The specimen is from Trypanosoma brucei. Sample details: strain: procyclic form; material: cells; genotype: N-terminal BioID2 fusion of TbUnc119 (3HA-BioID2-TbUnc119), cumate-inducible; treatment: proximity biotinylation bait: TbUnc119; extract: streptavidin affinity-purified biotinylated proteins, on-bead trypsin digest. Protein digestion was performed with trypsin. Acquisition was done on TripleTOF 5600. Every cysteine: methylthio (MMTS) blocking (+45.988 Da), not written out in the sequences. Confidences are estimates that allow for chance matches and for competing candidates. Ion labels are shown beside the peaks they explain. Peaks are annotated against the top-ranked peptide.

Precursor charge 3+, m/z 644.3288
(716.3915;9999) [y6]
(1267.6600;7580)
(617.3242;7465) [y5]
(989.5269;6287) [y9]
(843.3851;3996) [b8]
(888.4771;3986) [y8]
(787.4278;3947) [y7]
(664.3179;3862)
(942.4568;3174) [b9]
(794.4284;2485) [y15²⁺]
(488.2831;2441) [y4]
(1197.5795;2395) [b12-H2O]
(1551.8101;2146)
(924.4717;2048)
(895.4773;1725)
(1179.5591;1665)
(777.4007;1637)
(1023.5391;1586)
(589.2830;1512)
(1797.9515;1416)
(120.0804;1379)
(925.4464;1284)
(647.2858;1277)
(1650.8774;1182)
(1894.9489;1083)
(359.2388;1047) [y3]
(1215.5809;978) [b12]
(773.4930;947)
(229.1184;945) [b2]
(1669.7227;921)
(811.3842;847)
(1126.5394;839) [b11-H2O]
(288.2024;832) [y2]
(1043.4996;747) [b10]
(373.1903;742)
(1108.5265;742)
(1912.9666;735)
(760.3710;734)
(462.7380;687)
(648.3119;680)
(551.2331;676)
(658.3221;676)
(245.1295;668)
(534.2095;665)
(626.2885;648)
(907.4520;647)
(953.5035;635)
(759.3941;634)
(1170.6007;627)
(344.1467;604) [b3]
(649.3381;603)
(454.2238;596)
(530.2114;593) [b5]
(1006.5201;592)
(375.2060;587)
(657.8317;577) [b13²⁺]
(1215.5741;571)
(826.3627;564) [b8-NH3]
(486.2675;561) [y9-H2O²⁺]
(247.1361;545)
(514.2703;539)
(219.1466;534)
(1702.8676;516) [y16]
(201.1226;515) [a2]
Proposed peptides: {"LDDADKNAVTTAVEEALR": "very strong"}
Modifications: none | Molecular formula: C80H135N23O32 | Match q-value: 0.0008 | Neutral mass: 1929.965 Da | Order not fixed by the main ion series: L1-D2, A4-D5, K6-A8, L17-R18